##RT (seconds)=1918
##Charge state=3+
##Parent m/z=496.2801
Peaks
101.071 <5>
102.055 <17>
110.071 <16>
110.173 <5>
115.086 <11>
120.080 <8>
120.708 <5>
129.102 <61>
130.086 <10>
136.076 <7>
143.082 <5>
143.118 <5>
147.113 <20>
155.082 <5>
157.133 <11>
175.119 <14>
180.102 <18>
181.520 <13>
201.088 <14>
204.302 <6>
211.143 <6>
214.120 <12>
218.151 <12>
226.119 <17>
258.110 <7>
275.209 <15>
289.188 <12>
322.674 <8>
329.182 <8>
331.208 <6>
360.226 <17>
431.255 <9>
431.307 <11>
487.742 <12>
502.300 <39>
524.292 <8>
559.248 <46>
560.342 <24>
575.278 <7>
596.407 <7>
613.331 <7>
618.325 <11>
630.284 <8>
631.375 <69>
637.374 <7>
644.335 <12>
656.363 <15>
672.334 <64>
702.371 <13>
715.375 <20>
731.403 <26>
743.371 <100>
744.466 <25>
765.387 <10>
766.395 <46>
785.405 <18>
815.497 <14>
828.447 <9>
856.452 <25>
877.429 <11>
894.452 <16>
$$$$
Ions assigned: [(147.113, "y1 +K"), (275.209, "y2 +K"), (560.342, "y5 +EGV"), (631.375, "y6 +A"), (744.466, "y7 +L"), (815.497, "y8 +A"), (559.248, "b5"), (672.334, "b6 +L"), (743.371, "b7 +A"), (856.452, "b8 +L"), (129.102, "y1-H2O"), (130.086, "y1-NH3"), (102.055, "a1"), (644.335, "a6"), (715.375, "a7"), (201.088, "internal AE"), (258.110, "internal AEG")]
Candidate sequences:
1. ERDSALALAEGVKK: 99%
Modified residues: none
Elemental formula: C63H111N19O22
Error: +2.3 ppm
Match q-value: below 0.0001
From protein: SWI2/SNF2 ISWI-like (AT hook) (TGME49_273870, S8F5C2)
Location: 848-861
Protein's organism: Toxoplasma gondii

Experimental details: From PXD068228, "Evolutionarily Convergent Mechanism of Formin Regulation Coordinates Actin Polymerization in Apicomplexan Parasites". Taxonomy: Toxoplasma gondii ME49. Sample conditions: strain: ME49; extract: in-gel tryptic digest. The digestion used trypsin. Acquisition was done on Orbitrap Eclipse.